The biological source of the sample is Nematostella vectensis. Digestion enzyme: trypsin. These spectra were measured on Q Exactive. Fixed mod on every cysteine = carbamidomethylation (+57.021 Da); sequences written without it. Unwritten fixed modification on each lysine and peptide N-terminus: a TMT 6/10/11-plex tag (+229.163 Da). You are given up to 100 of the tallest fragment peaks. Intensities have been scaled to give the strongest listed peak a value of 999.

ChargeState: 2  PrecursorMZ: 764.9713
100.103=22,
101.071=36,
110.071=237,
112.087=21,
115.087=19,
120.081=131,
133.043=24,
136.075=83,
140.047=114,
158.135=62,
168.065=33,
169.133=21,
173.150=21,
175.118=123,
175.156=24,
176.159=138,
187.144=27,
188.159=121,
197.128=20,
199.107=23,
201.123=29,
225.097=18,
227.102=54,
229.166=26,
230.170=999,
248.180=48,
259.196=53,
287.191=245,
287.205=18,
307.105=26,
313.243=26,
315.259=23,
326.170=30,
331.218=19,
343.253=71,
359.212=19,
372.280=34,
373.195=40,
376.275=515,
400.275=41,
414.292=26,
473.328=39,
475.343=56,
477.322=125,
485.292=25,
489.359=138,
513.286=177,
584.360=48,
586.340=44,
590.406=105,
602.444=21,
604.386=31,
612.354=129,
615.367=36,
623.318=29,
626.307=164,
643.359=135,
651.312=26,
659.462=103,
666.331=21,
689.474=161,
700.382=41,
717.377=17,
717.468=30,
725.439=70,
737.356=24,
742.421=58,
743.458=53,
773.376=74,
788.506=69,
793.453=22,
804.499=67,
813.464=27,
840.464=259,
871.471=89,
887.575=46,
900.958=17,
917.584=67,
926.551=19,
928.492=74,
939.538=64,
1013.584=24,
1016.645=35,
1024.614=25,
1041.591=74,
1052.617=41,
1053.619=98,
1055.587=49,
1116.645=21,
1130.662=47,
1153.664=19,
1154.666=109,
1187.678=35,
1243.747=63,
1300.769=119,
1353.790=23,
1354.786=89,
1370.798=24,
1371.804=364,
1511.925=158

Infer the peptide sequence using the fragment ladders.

Precursor neutral mass is 1527.928 Da (m/z 764.9713, charge state 2+).

Series: y; read from: C-terminus; start: water plus a proton (19.018):
y1 376.275: +357.257 = K(+229.16)
y2 477.322: +101.047 = T
y3 590.406: +113.084 = L/I
y4 689.474: +99.068 = V
y5 804.499: +115.025 = D
y6 917.584: +113.085 = L/I
y7 1016.645: +99.061 = V
Delta mass, final y ion to intact peptide (MH+): 512.29 = tentatively P + W, after taking off the terminal +229.16, order unknown

Take a proton (1.007) as the start and read the b series from the N-terminus:
b1 287.191: +286.184 = G with the terminal +229.16
b3 513.286: +226.095 = tentatively E + P, order unknown
b4 612.354: +99.068 = V
b5 725.439: +113.085 = L/I
b6 840.464: +115.025 = D
b7 939.538: +99.074 = V
b8 1052.617: +113.079 = L/I
b9 1153.664: +101.047 = T
Difference between MH+ less water and the last b ion: 357.26 = K(+229.16)

Putting the steps together: G[226.095]VLDVLTK. This is not a full sequence. Read L as L or I.

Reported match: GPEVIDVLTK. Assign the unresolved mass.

226.095 = PE (calculated 226.095)
The whole peptide comes to 1527.928 Da, against 1527.928 measured.

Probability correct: 99%
Marked peaks: 230.17 -> tag ion, 259.20 -> a1, 287.19 -> b1, 326.17 -> int. PEV, 376.28 -> y1, 477.32 -> y2, 485.29 -> a3, 513.29 -> b3, 584.36 -> a4, 590.41 -> y3, 612.35 -> b4, 689.47 -> y4, 725.44 -> b5, 804.50 -> y5, 840.46 -> b6, 917.58 -> y6, 939.54 -> b7, 1016.65 -> y7, 1024.61 -> a8, 1052.62 -> b8, 1153.66 -> b9